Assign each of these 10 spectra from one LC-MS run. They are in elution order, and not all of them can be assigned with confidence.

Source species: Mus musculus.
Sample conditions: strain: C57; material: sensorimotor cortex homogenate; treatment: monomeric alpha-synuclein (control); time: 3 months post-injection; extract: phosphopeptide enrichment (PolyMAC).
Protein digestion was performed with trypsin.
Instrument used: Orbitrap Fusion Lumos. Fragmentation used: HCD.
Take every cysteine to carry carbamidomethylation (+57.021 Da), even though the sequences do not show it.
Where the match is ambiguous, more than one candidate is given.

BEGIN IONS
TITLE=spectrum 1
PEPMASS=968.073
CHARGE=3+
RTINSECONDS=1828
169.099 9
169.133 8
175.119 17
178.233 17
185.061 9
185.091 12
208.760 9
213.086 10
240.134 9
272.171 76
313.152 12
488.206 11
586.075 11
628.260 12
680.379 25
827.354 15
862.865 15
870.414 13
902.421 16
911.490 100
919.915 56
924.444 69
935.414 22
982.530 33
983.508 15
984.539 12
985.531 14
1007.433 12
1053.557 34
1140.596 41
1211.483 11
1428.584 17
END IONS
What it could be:
1) SRDES(+79.97)ASETST(+79.97)PSEHSAAPSPQVEVR via the M+1 peak (15%)
2) SRDES(+79.97)ASETSTPS(+79.97)EHSAAPSPQVEVR via the M+1 peak (10%)
3) SRDESAS(+79.97)ETST(+79.97)PSEHSAAPSPQVEVR via the M+1 peak (5%)
4) SRDES(+79.97)ASETS(+79.97)TPSEHSAAPSPQVEVR via the M+1 peak (5%)
5) something unlisted (65%)
What each peak is (first sequence): 175.119 y(1), 911.490 y(8), 982.530 y(9), 1053.557 y(10), 1140.596 y(11), 488.206 b(4), 628.260 b(6)-H3PO4, 240.134 internal AAP

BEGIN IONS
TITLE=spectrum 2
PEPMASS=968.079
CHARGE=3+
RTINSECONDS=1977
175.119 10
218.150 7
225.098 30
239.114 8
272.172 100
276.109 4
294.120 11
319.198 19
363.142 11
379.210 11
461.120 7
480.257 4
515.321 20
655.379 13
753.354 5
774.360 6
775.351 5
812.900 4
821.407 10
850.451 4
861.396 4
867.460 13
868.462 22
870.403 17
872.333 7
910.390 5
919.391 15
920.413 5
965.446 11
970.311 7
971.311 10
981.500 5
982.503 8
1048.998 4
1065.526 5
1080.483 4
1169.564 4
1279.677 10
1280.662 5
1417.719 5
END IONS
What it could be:
1) LQHTGPADDGATRS(+79.97)PS(+79.97)IDS(+79.97)IQKDPR (20%)
2) LQHTGPADDGAT(+79.97)RS(+79.97)PSIDS(+79.97)IQKDPR (10%)
3) LQHTGPADDGAT(+79.97)RS(+79.97)PS(+79.97)IDSIQKDPR (5%)
4) something unlisted (65%)
What each peak is (first sequence): 175.119 y(1), 272.172 y(2), 379.210 b(3), 480.257 b(4)

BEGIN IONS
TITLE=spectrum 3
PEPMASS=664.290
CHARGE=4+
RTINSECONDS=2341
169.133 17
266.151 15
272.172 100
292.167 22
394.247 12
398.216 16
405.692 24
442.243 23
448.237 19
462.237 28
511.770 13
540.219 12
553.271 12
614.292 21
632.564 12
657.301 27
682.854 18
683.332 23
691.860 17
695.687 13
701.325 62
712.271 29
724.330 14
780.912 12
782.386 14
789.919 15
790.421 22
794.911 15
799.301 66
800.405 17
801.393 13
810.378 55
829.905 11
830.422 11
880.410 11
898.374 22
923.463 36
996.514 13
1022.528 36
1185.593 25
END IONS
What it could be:
1) AKTDHGAEIVY(+79.97)KS(+79.97)PVVSGDTS(+79.97)PR (70%)
2) AKTDHGAEIVY(+79.97)KS(+79.97)PVVSGDT(+79.97)SPR (5%)
3) something unlisted (25%)
What each peak is (first sequence): 272.172 y(2), 540.219 y(4), 712.271 y(6), 799.301 y(7), 898.374 y(8), 553.271 b(5), 810.378 b(8), 405.692 b(8)^2, 923.463 b(9), 462.237 b(9)^2, 1022.528 b(10), 511.770 b(10)^2, 442.243 y(4)-H3PO4, 614.292 y(6)-H3PO4, 701.325 y(7)-H3PO4, 996.514 y(10)-H3PO4, 829.905 b(15)-H3PO4^2, 782.386 a(8)

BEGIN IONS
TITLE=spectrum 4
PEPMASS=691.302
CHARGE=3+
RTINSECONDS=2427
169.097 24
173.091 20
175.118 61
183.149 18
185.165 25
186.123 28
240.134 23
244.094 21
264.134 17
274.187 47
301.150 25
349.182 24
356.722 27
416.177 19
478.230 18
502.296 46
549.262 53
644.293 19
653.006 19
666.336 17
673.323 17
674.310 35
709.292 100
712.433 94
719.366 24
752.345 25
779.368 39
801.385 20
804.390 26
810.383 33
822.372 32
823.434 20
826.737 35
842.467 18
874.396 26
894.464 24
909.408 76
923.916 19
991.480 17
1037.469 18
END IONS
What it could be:
1) TAQDPGIS(+79.97)PSQSLCAESSR via the M+1 peak (95%)
2) TAQDPGISPS(+79.97)QSLCAESSR via the M+1 peak (5%)
What each peak is (first sequence): 175.118 y(1), 349.182 y(3), 478.230 y(4), 549.262 y(5), 709.292 y(6), 822.372 y(7), 909.408 y(8), 1037.469 y(9), 173.091 b(2), 301.150 b(3), 416.177 b(4), 779.368 y(15)-H3PO4^2, 244.094 internal QD

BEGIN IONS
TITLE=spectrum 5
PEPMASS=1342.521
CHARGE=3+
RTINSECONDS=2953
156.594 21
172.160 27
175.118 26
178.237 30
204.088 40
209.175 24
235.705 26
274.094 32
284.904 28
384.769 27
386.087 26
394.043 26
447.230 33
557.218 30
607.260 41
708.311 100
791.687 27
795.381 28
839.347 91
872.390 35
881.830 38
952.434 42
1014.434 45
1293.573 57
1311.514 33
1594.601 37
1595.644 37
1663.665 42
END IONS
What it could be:
1) SPPASAGSTEEPTGSGEAADAS(+79.97)PEPS(+79.97)ADEDDLMTCSNAR via the M+1 peak (45%)
2) SPPASAGSTEEPTGS(+79.97)GEAADASPEPS(+79.97)ADEDDLMTCSNAR via the M+1 peak (10%)
3) SPPASAGSTEEPT(+79.97)GSGEAADASPEPS(+79.97)ADEDDLMTCSNAR via the M+1 peak (5%)
4) something unlisted (40%)
What each peak is (first sequence): 175.118 y(1), 447.230 y(4), 607.260 y(5), 708.311 y(6), 839.347 y(7), 952.434 y(8), 1014.434 b(11), 1663.665 y(15)-H3PO4

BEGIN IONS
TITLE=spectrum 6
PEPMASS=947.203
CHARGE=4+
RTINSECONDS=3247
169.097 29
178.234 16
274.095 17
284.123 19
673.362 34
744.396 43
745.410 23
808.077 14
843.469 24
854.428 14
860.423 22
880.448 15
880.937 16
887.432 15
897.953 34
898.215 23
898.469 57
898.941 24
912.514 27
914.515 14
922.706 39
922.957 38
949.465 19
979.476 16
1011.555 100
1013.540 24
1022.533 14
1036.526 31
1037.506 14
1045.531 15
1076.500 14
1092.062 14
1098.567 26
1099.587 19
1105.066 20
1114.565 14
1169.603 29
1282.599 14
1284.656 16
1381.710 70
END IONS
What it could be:
1) S(+79.97)PLRTSINS(+79.97)LRSEHTN(+0.98)GAALHPDASPAVAGSPAVSR via the M+1 peak (30%)
2) S(+79.97)PLRTSIN(+0.98)S(+79.97)LRSEHTNGAALHPDASPAVAGSPAVSR via the M+1 peak (5%)
3) something unlisted (65%)
What each peak is (first sequence): 673.362 y(7), 744.396 y(8), 843.469 y(9), 914.515 y(10), 1011.555 y(11), 1284.656 y(14), 1381.710 y(15), 880.937 y(34)^4, 949.465 b(8), 284.123 internal PDA

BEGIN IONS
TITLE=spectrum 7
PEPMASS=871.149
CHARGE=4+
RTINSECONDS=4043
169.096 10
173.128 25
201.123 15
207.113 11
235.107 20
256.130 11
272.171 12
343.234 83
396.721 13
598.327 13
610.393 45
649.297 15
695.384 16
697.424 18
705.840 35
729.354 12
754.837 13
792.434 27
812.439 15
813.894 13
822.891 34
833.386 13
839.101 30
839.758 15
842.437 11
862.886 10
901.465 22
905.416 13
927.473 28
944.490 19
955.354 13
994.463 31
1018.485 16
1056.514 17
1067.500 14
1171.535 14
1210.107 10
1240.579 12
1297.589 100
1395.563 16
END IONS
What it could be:
1) KGTTPSDLTPDDS(+79.97)PLQSFPASPTST(+79.97)PPPAPASR via the M+1 peak (15%)
2) KGTTPSDLTPDDS(+79.97)PLQSFPAS(+79.97)PTSTPPPAPASR via the M+1 peak (5%)
3) KGTTPSDLTPDDS(+79.97)PLQSFPASPTS(+79.97)TPPPAPASR via the M+1 peak (5%)
4) something unlisted (75%)
What each peak is (first sequence): 598.327 y(6), 695.384 y(7), 792.434 y(8), 396.721 y(8)^2, 901.465 b(9), 1395.563 b(13), 207.113 y(4)-NH3^2, 1240.579 y(12)-H2O, 169.096 b(2)-NH3, 1297.589 b(13)-H3PO4, 649.297 b(13)-H3PO4^2, 256.130 internal PAS

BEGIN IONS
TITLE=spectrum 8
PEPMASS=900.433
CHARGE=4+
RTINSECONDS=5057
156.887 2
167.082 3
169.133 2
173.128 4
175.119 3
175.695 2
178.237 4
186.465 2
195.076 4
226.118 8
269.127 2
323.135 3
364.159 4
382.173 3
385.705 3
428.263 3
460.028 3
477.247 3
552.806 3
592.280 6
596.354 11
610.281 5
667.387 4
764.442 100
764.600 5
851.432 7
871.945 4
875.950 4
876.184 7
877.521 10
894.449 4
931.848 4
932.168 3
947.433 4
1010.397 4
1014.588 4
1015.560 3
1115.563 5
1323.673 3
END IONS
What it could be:
1) SS(+79.97)PQLDPLRKS(+79.97)PTMEQAVQTASAHLPAPAPVGR via the M+1 peak (25%)
2) S(+79.97)SPQLDPLRKS(+79.97)PTMEQAVQTASAHLPAPAPVGR via the M+1 peak (10%)
3) SS(+79.97)PQLDPLRKSPTMEQAVQTAS(+79.97)AHLPAPAPVGR via the M+1 peak (10%)
4) S(+79.97)SPQLDPLRKSPTMEQ(+0.98)AVQTAS(+79.97)AHLPAPAPVGR (5%)
5) something unlisted (50%)
What each peak is (first sequence): 175.119 y(1), 428.263 y(4), 596.354 y(6), 667.387 y(7), 764.442 y(8), 877.521 y(9), 1014.588 y(10), 382.173 b(4)-H3PO4, 610.281 b(6)-H3PO4, 552.806 b(10)-H3PO4^2, 226.118 internal PQ

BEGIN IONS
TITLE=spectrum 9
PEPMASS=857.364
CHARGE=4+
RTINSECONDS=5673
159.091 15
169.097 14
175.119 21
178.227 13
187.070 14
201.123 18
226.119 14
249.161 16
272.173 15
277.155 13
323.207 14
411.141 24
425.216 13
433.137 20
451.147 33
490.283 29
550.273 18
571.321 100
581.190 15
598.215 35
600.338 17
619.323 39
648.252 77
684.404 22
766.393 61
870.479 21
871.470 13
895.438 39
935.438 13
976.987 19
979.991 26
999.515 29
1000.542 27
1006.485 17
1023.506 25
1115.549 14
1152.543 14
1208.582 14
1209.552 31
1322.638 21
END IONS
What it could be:
1) SRS(+79.97)PGT(+79.97)PAGEGSGS(+79.97)PPKWQIGEQEFEALMR (45%)
2) S(+79.97)RSPGT(+79.97)PAGEGSGS(+79.97)PPKWQIGEQEFEALMR (15%)
3) SRS(+79.97)PGT(+79.97)PAGEGS(+79.97)GSPPKWQIGEQEFEALMR (10%)
4) S(+79.97)RS(+79.97)PGTPAGEGSGS(+79.97)PPKWQIGEQEFEALMR (10%)
5) something unlisted (20%)
What each peak is (first sequence): 175.119 y(1), 490.283 y(4), 619.323 y(5), 766.393 y(6), 895.438 y(7), 1023.506 y(8), 1152.543 y(9), 1209.552 y(10), 1322.638 y(11), 979.991 y(16)^2, 411.141 b(3), 1006.485 y(8)-NH3, 648.252 b(6)-H3PO4, 169.097 internal PA, 187.070 internal GE, 226.119 internal PAG, 323.207 internal PPK, 159.091 imm(W)

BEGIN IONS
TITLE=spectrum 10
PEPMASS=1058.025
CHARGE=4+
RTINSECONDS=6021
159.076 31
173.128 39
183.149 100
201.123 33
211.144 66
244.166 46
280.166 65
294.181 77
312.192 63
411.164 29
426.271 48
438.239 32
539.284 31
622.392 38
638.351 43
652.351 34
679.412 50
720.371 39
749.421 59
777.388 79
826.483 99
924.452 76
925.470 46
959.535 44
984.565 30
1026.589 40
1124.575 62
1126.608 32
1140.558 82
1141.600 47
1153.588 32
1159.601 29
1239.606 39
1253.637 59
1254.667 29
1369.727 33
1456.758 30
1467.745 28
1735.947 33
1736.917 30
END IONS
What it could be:
1) TGS(+79.97)PLTVATGNDQAATEAKIEKLPSISDLDSIFGPVLS(+79.97)PK via the M+1 peak (55%)
2) TGSPLT(+79.97)VATGNDQAATEAKIEKLPSISDLDSIFGPVLS(+79.97)PK via the M+1 peak (10%)
3) TGSPLTVATGNDQAATEAKIEKLPS(+79.97)ISDLDSIFGPVLS(+79.97)PK via the M+1 peak (10%)
4) TGSPLTVAT(+79.97)GNDQAATEAKIEKLPSISDLDSIFGPVLS(+79.97)PK via the M+1 peak (5%)
5) something unlisted (20%)
What each peak is (first sequence): 244.166 y(2), 411.164 y(3), 720.371 y(6), 777.388 y(7), 924.452 y(8), 1124.575 y(10), 1239.606 y(11), 159.076 b(2), 426.271 y(4)-H3PO4, 622.392 y(6)-H3PO4, 679.412 y(7)-H3PO4, 826.483 y(8)-H3PO4, 1026.589 y(10)-H3PO4, 1369.727 y(13)-H3PO4, 1456.758 y(14)-H3PO4, 1159.601 y(21)-NH3^2, 438.239 b(5)-H3PO4, 539.284 b(6)-H3PO4, 638.351 b(7)-H3PO4, 173.128 internal TV-CO, 183.149 internal PL-CO, 201.123 internal TV, 211.144 internal PL, 294.181 internal PLT-H2O, 312.192 internal PLT